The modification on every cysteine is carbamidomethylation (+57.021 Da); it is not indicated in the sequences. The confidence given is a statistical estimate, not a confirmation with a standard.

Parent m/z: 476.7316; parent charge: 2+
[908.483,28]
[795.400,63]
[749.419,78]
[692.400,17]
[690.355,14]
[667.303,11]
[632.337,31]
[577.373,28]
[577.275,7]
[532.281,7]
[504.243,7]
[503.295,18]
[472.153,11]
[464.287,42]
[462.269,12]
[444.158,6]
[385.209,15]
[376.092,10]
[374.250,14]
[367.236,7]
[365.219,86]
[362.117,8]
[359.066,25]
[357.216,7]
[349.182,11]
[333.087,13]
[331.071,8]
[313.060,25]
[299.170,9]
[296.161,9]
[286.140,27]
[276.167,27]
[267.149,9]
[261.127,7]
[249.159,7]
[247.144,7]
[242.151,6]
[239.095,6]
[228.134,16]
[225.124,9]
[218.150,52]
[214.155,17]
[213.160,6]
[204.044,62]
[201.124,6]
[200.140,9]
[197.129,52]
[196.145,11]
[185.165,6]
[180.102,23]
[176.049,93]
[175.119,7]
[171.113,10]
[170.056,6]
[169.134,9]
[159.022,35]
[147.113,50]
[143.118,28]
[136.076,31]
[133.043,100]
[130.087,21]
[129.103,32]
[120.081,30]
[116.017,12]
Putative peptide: [Carbamyl]-CGDLVFAK
How sure: very strong, 99%
Could also be: none in contention
Theoretical neutral mass: 951.4484 Da; Precursor error: +0.3 ppm; Cleavages seen: 7 of 7; Protein's organism: Homo sapiens; Measured neutral mass: 951.449 Da; Order not shown by the fragments: none
What each peak is:
[908.483,28] (?)
[795.400,63] (?)
[749.419,78] (y7)
[692.400,17] (y6)
[690.355,14] (?)
[667.303,11] (?)
[632.337,31] (?)
[577.373,28] (y5)
[577.275,7] (?)
[532.281,7] (?)
[504.243,7] (?)
[503.295,18] (?)
[472.153,11] (?)
[464.287,42] (y4)
[462.269,12] (?)
[444.158,6] (?)
[385.209,15] (GDLV internal)
[376.092,10] (b3)
[374.250,14] (?)
[367.236,7] (?)
[365.219,86] (y3)
[362.117,8] (?)
[359.066,25] (?)
[357.216,7] (?)
[349.182,11] (?)
[333.087,13] (?)
[331.071,8] (?)
[313.060,25] (?)
[299.170,9] (?)
[296.161,9] (?)
[286.140,27] (GDL internal)
[276.167,27] (?)
[267.149,9] (?)
[261.127,7] (?)
[249.159,7] (?)
[247.144,7] (?)
[242.151,6] (?)
[239.095,6] (?)
[228.134,16] (?)
[225.124,9] (?)
[218.150,52] (y2)
[214.155,17] (?)
[213.160,6] (?)
[204.044,62] (b1)
[201.124,6] (y2-NH3)
[200.140,9] (y2-H2O)
[197.129,52] (?)
[196.145,11] (?)
[185.165,6] (?)
[180.102,23] (?)
[176.049,93] (a1)
[175.119,7] (?)
[171.113,10] (?)
[170.056,6] (?)
[169.134,9] (?)
[159.022,35] (?)
[147.113,50] (y1)
[143.118,28] (?)
[136.076,31] (?)
[133.043,100] (imm C(cam))
[130.087,21] (y1-NH3)
[129.103,32] (y1-H2O)
[120.081,30] (imm F)
[116.017,12] (?)

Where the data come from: The sample originates from Homo sapiens. Recorded for this sample: strain: HEK293T; material: cells; method: Q Exactive, data-dependent MS/MS. Digested with trypsin. Tandem mass spectra were obtained by HCD.